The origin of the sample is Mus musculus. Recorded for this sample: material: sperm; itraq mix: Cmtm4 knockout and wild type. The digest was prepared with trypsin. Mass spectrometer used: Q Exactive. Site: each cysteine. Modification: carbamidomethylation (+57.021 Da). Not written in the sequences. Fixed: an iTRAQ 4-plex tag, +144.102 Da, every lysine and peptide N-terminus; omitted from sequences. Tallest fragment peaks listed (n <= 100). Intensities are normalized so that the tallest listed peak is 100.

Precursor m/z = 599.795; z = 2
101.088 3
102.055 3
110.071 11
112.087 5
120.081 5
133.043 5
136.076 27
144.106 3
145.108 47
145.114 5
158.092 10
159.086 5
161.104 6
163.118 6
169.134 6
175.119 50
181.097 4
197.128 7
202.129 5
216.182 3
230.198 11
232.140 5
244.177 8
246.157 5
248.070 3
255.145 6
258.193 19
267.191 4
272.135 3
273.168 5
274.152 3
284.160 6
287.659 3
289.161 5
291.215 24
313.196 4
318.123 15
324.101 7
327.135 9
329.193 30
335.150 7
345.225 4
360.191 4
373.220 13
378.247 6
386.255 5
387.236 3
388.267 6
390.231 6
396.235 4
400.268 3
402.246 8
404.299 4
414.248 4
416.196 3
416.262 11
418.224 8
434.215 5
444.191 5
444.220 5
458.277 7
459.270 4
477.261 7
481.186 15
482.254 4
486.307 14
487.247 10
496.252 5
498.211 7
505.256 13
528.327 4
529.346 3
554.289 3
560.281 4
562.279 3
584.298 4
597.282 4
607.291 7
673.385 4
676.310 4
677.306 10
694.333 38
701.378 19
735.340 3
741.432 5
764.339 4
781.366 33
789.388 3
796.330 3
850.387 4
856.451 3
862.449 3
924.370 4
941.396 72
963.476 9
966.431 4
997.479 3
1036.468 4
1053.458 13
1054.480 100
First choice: LCSPVYCR
Probability: 99%
Other possibilities: none found
Intensity explained: 50%
Source protein: Cilia and flagella associated protein 92 (Cfap92, A0A571BDQ7)
Position in protein: 441-448
Protein's organism: Mus musculus
Order taken from the database: none
Peak annotations:
* 112.09 = imm R-17
* 133.04 = imm C(cam)
* 136.08 = imm Y
* 145.11 = cleaved tag
* 158.09 = y(1)-17
* 169.13 = internal-PV-28
* 175.12 = y(1)
* 197.13 = internal-PV
* 230.20 = a(1)
* 248.07 = internal-CS
* 258.19 = b(1)
* 284.16 = internal-SPV
* 318.12 = y(2)-17
* 324.10 = internal-YC
* 335.15 = y(2)
* 360.19 = internal-PVY
* 390.23 = a(2)
* 418.22 = b(2)
* 444.19 = internal-CSPV
* 477.26 = a(3)
* 481.19 = y(3)-17
* 487.25 = b(3)-18
* 498.21 = y(3)
* 505.26 = b(3)
* 584.30 = b(4)-18
* 597.28 = y(4)
* 673.39 = a(5)
* 677.31 = y(5)-17
* 694.33 = y(5)
* 701.38 = b(5)
* 764.34 = y(6)-17
* 781.37 = y(6)
* 924.37 = y(7)-17
* 941.40 = y(7)